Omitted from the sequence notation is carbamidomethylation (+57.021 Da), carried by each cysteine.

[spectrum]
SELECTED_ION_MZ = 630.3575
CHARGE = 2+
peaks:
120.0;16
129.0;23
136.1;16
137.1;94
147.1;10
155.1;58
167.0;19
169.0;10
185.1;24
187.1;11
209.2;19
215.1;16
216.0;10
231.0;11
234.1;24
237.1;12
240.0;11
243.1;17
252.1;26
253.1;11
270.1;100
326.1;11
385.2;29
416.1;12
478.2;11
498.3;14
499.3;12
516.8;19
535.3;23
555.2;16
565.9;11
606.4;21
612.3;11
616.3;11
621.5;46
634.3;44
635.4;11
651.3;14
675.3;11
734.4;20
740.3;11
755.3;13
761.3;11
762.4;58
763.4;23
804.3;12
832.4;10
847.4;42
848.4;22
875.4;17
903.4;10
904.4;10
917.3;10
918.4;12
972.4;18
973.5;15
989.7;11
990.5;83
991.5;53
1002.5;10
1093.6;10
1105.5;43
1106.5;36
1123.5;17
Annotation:
155.1	y1
270.1	y2
385.2	y3
498.3	y4
1093.6	y10
478.2	b4
535.3	b5
634.3	b6
762.4	b7
875.4	b8
990.5	b9
1105.5	b10
137.1	y1-H2O
252.1	y2-H2O
616.3	b6-H2O
972.4	b9-H2O
606.4	a6
734.4	a7
621.5	precursor-H2O²⁺
635.4	b6 13C
763.4	b7 13C
991.5	b9 13C
1106.5	b10 13C
Suggested sequence: R[Label:13C(6)15N(4)]PTLGVQLDDK[Label:13C(6)15N(2)] - 0.99
Modified residues: a heavy SILAC label on R1 and a heavy SILAC label on K11; Share of listed intensity explained: 59%; Cleavages seen: 8 of 10; Protein's organism: Homo sapiens; Measured neutral mass: 1258.700 Da; Stretches of unproven order: P2-L4

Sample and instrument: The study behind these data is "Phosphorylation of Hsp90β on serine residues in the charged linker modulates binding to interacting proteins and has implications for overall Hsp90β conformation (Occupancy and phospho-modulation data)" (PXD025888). Sample: Homo sapiens. Run on Orbitrap Fusion. Fragments were measured at unit resolution, so match them within 0.5 m/z.